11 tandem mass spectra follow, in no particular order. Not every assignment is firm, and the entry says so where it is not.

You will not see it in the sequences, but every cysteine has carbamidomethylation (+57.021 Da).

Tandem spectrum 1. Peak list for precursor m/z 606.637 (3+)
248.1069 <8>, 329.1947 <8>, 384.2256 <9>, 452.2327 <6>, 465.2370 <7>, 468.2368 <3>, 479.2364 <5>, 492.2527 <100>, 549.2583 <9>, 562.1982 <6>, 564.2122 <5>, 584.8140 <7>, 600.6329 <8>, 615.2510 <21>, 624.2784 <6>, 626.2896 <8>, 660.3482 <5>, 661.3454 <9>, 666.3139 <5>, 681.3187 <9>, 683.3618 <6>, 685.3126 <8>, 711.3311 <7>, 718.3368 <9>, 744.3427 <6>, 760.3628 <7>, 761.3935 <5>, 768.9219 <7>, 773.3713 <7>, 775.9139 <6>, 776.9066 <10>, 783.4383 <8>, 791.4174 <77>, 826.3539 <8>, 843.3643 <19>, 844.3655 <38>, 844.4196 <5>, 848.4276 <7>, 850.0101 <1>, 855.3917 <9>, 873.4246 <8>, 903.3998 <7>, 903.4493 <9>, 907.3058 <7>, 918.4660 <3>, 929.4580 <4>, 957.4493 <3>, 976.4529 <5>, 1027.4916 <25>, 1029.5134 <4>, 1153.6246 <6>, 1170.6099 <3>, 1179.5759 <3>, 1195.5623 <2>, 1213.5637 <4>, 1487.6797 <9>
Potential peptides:
1) THGFDGLDLAWLYPGR, 0.90
Monoisotopic mass: 1816.8897 Da | Matched intensity: 44%
What each peak is:
- 329.1947: y3
- 492.2527: y4
- 600.6329: prec-H2O+++
- 615.2510: b6
- 791.4174: y6
- 843.3643: b8
- 1027.4916: b10
- 1195.5623: b11-H2O
- 1213.5637: b11

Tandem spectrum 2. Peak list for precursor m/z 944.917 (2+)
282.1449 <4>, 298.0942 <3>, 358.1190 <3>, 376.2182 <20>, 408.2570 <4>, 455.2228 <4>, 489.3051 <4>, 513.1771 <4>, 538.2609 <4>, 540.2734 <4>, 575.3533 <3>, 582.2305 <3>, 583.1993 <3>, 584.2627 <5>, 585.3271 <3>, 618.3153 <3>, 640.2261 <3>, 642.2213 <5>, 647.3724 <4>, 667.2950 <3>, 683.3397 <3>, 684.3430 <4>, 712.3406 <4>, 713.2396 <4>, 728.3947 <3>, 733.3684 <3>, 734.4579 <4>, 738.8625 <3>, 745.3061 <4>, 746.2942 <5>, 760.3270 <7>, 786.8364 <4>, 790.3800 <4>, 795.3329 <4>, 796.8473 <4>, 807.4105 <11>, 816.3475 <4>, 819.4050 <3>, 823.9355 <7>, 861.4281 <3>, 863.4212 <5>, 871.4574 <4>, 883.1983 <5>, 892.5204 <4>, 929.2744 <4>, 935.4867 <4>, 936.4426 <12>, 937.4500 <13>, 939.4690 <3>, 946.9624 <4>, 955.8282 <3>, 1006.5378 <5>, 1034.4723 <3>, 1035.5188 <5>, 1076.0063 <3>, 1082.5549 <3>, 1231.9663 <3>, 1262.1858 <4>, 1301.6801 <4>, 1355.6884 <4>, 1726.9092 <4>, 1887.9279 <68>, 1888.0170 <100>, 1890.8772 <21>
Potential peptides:
1) EIGACCYVECSALTQK, 0.90
Monoisotopic mass: 1887.8165 Da | Matched intensity: 18%
What each peak is:
- 282.1449: b3-H2O
- 376.2182: y3
- 489.3051: y4
- 647.3724: y6
- 786.8364: y13-NH3++
- 790.3800: y7-NH3
- 795.3329: y13++
- 807.4105: y7
- 936.4426: y8
- 937.4500: y8 13C
- 1035.5188: y9

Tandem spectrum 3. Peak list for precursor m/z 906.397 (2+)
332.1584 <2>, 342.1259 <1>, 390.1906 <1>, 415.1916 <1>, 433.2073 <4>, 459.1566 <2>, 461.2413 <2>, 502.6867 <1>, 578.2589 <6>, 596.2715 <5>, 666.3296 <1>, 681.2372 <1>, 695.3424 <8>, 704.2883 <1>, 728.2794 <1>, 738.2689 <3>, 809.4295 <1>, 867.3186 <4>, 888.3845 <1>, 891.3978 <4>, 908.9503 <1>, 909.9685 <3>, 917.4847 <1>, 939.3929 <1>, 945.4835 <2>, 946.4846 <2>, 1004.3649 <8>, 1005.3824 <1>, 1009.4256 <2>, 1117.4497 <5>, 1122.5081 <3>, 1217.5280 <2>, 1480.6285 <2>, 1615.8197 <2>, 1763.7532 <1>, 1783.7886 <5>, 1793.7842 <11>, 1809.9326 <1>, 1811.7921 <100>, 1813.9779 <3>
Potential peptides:
1) ESEMNVIAADMCTNAR, 0.60
What each peak is:
- 459.1566: b4-H2O
- 461.2413: y4
- 1009.4256: y9
- 1122.5081: y10

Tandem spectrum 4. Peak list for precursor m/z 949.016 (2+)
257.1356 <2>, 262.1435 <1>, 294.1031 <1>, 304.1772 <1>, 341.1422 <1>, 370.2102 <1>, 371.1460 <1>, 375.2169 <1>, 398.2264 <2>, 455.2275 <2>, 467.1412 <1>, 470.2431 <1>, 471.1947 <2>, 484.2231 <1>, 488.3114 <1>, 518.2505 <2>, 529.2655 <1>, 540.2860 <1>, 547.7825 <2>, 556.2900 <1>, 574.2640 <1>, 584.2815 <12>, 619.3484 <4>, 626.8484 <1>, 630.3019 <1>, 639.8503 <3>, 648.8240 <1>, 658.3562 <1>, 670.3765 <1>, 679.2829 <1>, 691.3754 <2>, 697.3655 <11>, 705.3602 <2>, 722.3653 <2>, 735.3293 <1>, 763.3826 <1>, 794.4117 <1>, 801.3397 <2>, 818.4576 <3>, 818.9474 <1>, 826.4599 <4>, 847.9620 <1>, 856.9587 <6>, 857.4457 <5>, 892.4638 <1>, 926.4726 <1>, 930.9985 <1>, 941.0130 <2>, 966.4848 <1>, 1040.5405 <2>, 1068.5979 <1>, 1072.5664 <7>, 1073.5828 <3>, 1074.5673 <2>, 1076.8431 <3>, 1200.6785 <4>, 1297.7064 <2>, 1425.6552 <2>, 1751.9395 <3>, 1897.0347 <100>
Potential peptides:
1) IAHFDLKPENIMLLDK, 0.99
Monoisotopic mass: 1896.0179 Da | Matched intensity: 69%
What each peak is:
- 262.1435: y2
- 304.1772: b3-H2O
- 375.2169: y3
- 488.3114: y4
- 556.2900: a5
- 584.2815: b5
- 619.3484: y5
- 639.8503: b11++
- 697.3655: b6
- 705.3602: b12++
- 818.4576: b14++
- 847.9620: y14-H2O++
- 856.9587: y14++
- 892.4638: y15++
- 1072.5664: y9
- 1200.6785: y10
- 1897.0347: prec

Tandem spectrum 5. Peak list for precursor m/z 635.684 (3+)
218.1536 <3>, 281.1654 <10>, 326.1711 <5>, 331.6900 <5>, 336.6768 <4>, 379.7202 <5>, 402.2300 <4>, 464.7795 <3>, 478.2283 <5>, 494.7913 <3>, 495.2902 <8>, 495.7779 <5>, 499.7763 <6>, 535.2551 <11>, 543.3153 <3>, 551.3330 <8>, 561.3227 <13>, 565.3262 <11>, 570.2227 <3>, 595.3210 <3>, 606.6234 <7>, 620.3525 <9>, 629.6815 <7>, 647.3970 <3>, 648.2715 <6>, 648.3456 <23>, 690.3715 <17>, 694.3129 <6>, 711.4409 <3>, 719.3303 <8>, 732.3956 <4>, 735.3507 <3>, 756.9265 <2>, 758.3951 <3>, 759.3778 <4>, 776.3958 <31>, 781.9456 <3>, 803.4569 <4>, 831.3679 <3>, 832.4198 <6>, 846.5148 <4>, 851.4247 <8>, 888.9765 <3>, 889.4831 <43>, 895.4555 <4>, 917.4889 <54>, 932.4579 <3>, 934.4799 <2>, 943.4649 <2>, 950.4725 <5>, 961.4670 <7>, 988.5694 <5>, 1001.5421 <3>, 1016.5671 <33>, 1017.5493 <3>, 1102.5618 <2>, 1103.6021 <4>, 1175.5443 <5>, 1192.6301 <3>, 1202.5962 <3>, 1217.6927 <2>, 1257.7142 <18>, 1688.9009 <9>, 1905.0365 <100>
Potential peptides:
1) GRPLHELNVLQLGMEAK, 0.99
Monoisotopic mass: 1904.0302 Da | Matched intensity: 71%
What each peak is:
- 218.1536: y2
- 281.1654: b5++
- 336.6768: b6-H2O++
- 402.2300: b7++
- 478.2283: y4
- 499.7763: b9-H2O++
- 535.2551: y5
- 543.3153: b5-H2O
- 561.3227: b5
- 565.3262: b10++
- 620.3525: b11-H2O++
- 629.6815: prec-H2O+++
- 648.3456: y6
- 690.3715: b6
- 732.3956: y13-H2O++
- 758.3951: y7-H2O
- 759.3778: y7-NH3
- 776.3958: y7
- 803.4569: b7
- 889.4831: y8
- 917.4889: b8
- 988.5694: a9
- 1016.5671: b9
- 1257.7142: b11
- 1905.0365: prec

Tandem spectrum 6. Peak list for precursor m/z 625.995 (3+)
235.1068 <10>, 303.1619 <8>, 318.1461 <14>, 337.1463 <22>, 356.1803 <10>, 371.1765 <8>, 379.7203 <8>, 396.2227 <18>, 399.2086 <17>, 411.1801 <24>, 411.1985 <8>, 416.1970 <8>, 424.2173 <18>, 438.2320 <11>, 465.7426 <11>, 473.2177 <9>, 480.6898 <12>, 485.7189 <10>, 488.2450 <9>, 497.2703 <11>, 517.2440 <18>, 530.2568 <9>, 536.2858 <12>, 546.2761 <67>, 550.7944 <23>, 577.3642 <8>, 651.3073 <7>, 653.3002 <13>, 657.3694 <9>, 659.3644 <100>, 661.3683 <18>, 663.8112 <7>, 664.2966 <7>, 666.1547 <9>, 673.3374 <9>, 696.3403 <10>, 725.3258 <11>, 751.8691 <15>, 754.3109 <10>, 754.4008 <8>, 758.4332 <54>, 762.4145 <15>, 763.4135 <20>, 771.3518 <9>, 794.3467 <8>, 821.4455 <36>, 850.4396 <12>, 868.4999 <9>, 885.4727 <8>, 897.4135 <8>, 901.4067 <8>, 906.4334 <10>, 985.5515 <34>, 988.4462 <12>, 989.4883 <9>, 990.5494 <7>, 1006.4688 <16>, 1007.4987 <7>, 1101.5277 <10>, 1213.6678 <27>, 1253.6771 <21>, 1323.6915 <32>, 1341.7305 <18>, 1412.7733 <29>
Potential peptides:
1) SFTQAQLDGGLVLFSHR, 0.99
Monoisotopic mass: 1874.9639 Da | Matched intensity: 51%
What each peak is:
- 235.1068: b2
- 318.1461: b3-H2O
- 379.7203: y6++
- 399.2086: y3
- 517.2440: b5-H2O
- 546.2761: y4
- 550.7944: y10++
- 659.3644: y5
- 758.4332: y6
- 762.4145: y14-NH3++
- 821.4455: y15++
- 985.5515: y9
- 988.4462: b10-NH3
- 1101.5277: b11-NH3
- 1213.6678: y11
- 1323.6915: y12-H2O
- 1341.7305: y12
- 1412.7733: y13

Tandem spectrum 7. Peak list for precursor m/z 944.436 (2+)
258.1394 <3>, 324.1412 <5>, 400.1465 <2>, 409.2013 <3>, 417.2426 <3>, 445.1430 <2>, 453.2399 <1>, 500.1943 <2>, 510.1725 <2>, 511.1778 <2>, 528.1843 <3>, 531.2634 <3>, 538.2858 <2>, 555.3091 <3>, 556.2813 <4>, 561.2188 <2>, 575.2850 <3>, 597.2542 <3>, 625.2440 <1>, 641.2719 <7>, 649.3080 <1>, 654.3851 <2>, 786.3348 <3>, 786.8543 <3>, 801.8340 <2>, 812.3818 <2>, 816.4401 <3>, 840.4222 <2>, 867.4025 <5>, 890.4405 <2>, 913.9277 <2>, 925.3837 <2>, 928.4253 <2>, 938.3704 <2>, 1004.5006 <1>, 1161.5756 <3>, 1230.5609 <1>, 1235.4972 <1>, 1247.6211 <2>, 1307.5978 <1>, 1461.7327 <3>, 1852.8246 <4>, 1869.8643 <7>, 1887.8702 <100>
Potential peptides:
1) HECTLSSQEYVHELR, 0.90
Monoisotopic mass: 1886.8581 Da | Matched intensity: 63%
What each peak is:
- 417.2426: y3
- 500.1943: a4
- 510.1725: b4-H2O
- 528.1843: b4
- 641.2719: b5
- 816.4401: y6
- 867.4025: y14-NH3++
- 925.3837: b8-H2O
- 1230.5609: y10-NH3
- 1235.4972: b10
- 1247.6211: y10
- 1461.7327: y12
- 1887.8702: prec

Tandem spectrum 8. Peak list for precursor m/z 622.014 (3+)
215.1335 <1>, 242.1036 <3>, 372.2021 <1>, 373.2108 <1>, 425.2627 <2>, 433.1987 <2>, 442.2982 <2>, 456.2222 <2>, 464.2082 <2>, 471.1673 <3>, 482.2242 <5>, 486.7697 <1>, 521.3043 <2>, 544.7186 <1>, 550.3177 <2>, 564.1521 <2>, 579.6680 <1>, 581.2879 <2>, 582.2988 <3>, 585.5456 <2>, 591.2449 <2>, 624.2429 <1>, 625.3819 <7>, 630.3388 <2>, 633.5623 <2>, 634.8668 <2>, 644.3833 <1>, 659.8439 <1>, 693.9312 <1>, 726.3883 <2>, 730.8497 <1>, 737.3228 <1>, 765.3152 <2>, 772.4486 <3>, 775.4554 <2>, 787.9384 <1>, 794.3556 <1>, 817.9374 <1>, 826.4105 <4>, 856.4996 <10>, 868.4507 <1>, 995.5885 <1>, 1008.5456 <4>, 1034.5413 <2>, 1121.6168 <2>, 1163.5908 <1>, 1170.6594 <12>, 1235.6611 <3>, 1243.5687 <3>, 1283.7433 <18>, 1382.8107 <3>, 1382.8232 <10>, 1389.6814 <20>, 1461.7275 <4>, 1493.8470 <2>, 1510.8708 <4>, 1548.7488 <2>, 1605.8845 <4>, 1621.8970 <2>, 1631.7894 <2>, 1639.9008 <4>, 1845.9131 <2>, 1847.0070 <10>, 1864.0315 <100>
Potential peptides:
1) [-17.0265]-QLEQVIAKDLLPSRDR, 0.99
Monoisotopic mass: 1863.0214 Da | Matched intensity: 59%
What each peak is:
- 456.2222: internal PSRD
- 464.2082: b4-H2O
- 482.2242: b4
- 550.3177: y9++
- 581.2879: b5
- 630.3388: y5
- 726.3883: y6-NH3
- 787.9384: b14++
- 856.4996: y7
- 1008.5456: b9
- 1121.6168: b10
- 1170.6594: y10
- 1283.7433: y11
- 1382.8107: y12
- 1493.8470: y13-NH3
- 1510.8708: y13
- 1621.8970: y14-H2O
- 1639.9008: y14
- 1864.0315: prec

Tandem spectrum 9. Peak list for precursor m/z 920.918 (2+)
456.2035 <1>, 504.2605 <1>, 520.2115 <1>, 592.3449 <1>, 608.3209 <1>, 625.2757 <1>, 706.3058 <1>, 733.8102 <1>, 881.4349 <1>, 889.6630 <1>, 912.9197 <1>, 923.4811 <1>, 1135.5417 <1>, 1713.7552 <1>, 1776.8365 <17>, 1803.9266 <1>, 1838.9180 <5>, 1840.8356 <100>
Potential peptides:
1) KM[+15.9949]EDSVGCLETAEEVK, 0.90
Monoisotopic mass: 1839.8230 Da | Matched intensity: 76%
What each peak is:
- 504.2605: y4
- 520.2115: b4
- 706.3058: b6
- 733.8102: b13++
- 1135.5417: y10
- 1840.8356: prec

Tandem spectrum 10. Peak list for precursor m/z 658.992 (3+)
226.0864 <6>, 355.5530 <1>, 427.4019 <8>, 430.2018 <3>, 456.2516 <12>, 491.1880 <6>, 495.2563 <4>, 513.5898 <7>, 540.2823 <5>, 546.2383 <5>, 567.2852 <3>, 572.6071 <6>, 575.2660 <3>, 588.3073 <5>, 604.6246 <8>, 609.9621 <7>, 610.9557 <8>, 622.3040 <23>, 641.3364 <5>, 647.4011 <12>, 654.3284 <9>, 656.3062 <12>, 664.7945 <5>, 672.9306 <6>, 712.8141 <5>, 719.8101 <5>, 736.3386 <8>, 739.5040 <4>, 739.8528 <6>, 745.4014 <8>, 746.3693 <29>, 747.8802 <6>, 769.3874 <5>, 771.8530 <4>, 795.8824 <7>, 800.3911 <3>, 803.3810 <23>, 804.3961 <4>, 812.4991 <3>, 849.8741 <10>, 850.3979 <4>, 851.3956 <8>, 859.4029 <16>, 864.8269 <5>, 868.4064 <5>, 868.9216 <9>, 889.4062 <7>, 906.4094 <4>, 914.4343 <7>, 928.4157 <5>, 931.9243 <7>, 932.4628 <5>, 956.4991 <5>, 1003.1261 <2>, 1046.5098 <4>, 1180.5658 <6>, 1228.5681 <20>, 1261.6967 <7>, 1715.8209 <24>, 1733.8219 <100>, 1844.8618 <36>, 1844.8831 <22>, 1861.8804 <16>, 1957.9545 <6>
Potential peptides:
1) IQQNTFTRWCNEHLK, 0.99
Monoisotopic mass: 1973.9530 Da | Matched intensity: 44%
What each peak is:
- 495.2563: b8++
- 567.2852: b5-H2O
- 588.3073: b9++
- 622.3040: y9++
- 746.3693: y11++
- 803.3810: y12++
- 849.8741: b13-NH3++
- 906.4094: b14-NH3++
- 1715.8209: y13-H2O
- 1733.8219: y13
- 1844.8618: y14-NH3
- 1861.8804: y14

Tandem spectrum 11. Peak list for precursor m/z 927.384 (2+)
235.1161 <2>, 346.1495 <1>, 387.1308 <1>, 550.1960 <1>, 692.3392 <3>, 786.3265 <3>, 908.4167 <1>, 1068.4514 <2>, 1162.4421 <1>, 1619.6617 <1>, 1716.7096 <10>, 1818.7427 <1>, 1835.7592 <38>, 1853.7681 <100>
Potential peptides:
1) HPECYVCTDCGTNLK, 0.90
Monoisotopic mass: 1852.7542 Da | Matched intensity: 75%
What each peak is:
- 235.1161: b2
- 346.1495: b3-H2O
- 692.3392: y6
- 786.3265: b6
- 908.4167: y8
- 1068.4514: y9
- 1162.4421: b9
- 1619.6617: y13
- 1716.7096: y14
- 1853.7681: prec

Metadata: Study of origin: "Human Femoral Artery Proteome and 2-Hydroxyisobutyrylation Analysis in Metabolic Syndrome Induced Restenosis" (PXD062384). The sample under study is from Homo sapiens. The protease used was trypsin. The peptides were measured on timsTOF Pro. Fragment m/z values are singly charged equivalents where a charge could be assigned, and as recorded otherwise.